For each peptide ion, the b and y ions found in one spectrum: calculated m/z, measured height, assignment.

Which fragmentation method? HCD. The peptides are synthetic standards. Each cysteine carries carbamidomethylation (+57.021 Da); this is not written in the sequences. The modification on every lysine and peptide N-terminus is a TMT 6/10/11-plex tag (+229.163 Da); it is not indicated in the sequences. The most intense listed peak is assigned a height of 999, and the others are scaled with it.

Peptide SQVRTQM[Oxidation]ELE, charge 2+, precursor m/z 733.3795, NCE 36
```
148.060 / 250 = y1
261.145 / 403 = y2
317.202 / 269 = b1
401.243 / 115 = b5++
445.261 / 288 = b2
465.272 / 230 = b6++
538.790 / 135 = b7++
544.329 / 500 = b3
575.282 / 19 = y9++
603.311 / 999 = b8++
659.853 / 653 = b9++
700.430 / 96 = b4
801.478 / 38 = b5
922.430 / 38 = y7
929.537 / 77 = b6
1021.498 / 58 = y8
1149.557 / 38 = y9
```

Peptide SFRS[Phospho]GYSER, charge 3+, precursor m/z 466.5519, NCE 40
```
175.119 / 999 = y1
304.162 / 70 = y2
310.690 / 270 = b3++
317.202 / 270 = b1
391.194 / 380 = y3
394.189 / 30 = b4++
464.271 / 210 = b2
554.257 / 160 = y4
611.278 / 280 = y5
```

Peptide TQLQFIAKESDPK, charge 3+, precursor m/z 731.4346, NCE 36
```
331.218 / 60 = b1
376.276 / 100 = y1
459.276 / 70 = b2
473.328 / 999 = y2
572.361 / 60 = b3
581.348 / 20 = y6++
588.355 / 30 = y3
616.866 / 50 = y7++
673.408 / 40 = y8++
675.387 / 40 = y4
694.937 / 60 = b8++
700.419 / 120 = b4
746.942 / 40 = y9++
759.458 / 90 = b9++
802.974 / 40 = b10++
804.430 / 40 = y5
810.972 / 30 = y10++
847.488 / 90 = b5
860.488 / 809 = b11++
867.514 / 40 = y11++
931.543 / 30 = y12++
960.572 / 70 = b6
1031.609 / 40 = b7
1232.725 / 60 = y7
1719.968 / 20 = b11
```

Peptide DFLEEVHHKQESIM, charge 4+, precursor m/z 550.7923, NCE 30
```
150.058 / 380 = y1
263.142 / 70 = y2
345.197 / 50 = b1
492.266 / 320 = b2
531.964 / 80 = b9+++
574.651 / 110 = b10+++
605.350 / 150 = b3
617.665 / 310 = b11+++
619.829 / 30 = y8++
646.676 / 999 = b12+++
669.364 / 130 = y9++
684.370 / 440 = b13+++
733.885 / 100 = y10++
734.392 / 130 = b4
798.406 / 100 = y11++
863.435 / 80 = b5
962.503 / 50 = b6
```

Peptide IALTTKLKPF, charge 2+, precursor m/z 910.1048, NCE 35
```
263.139 / 50 = y2
343.254 / 330 = b1
414.291 / 310 = b2
527.375 / 190 = b3
543.868 / 70 = b6++
545.873 / 10 = y5++
596.397 / 30 = y6++
600.410 / 90 = b7++
620.397 / 120 = y3
628.423 / 90 = b4
646.921 / 40 = y7++
703.463 / 40 = y8++
729.471 / 40 = b5
733.481 / 90 = y4
738.981 / 80 = y9++
779.039 / 999 = b8++
827.565 / 20 = b9++
1086.729 / 100 = b6
1090.739 / 50 = y5
1191.786 / 60 = y6
1199.813 / 100 = b7
1292.834 / 80 = y7
1405.918 / 40 = y8
1476.955 / 80 = y9
```

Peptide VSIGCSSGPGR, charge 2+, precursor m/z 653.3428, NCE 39
```
175.119 / 509 = y1
232.140 / 20 = y2
329.193 / 200 = y3
329.239 / 909 = b1
386.215 / 250 = y4
416.271 / 659 = b2
473.247 / 150 = y5
529.355 / 290 = b3
560.279 / 130 = y6
586.376 / 230 = b4
720.309 / 60 = y7
746.407 / 200 = b5
777.331 / 380 = y8
833.439 / 160 = b6
890.415 / 180 = y9
920.471 / 180 = b7
977.447 / 999 = y10
```

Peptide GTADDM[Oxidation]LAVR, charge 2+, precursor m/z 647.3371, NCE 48
```
175.119 / 979 = y1
274.187 / 110 = y2
287.192 / 170 = b1
345.224 / 140 = y3
388.239 / 180 = b2
458.309 / 140 = y4
459.276 / 180 = b3
574.303 / 420 = b4
689.330 / 999 = b5
836.366 / 60 = b6
```

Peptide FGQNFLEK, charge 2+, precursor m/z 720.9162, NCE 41
```
376.276 / 999 = y1
377.239 / 589 = b1
434.260 / 480 = b2
505.318 / 609 = y2
562.319 / 589 = b3
618.402 / 400 = y3
676.362 / 949 = b4
765.471 / 250 = y4
823.430 / 549 = b5
879.514 / 180 = y5
936.514 / 250 = b6
1007.572 / 30 = y6
1064.594 / 190 = y7
1065.557 / 260 = b7
```

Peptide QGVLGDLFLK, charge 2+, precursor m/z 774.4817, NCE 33
```
358.229 / 759 = b1
376.276 / 859 = y1
415.250 / 330 = b2
489.360 / 370 = y2
514.319 / 819 = b3
627.403 / 490 = b4
636.428 / 310 = y3
684.424 / 130 = b5
749.512 / 929 = y4
799.451 / 999 = b6
864.539 / 110 = y5
912.535 / 230 = b7
921.561 / 440 = y6
1034.645 / 360 = y7
1059.604 / 220 = b8
1133.713 / 60 = y8
1172.688 / 180 = b9
1190.735 / 330 = y9
```

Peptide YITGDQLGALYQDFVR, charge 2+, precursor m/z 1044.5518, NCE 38
```
175.119 / 410 = y1
274.187 / 60 = y2
393.234 / 999 = b1
421.256 / 909 = y3
506.318 / 460 = b2
536.283 / 110 = y4
607.365 / 220 = b3
779.414 / 579 = b5
827.405 / 120 = y6
907.472 / 370 = b6
940.489 / 70 = y7
1011.526 / 50 = y8
1020.556 / 150 = b7
1068.547 / 230 = y9
1077.578 / 160 = b8
1148.615 / 230 = b9
1181.631 / 120 = y10
1261.699 / 140 = b10
1309.690 / 490 = y11
1481.738 / 150 = y13
1582.786 / 170 = y14
1695.870 / 70 = y15
```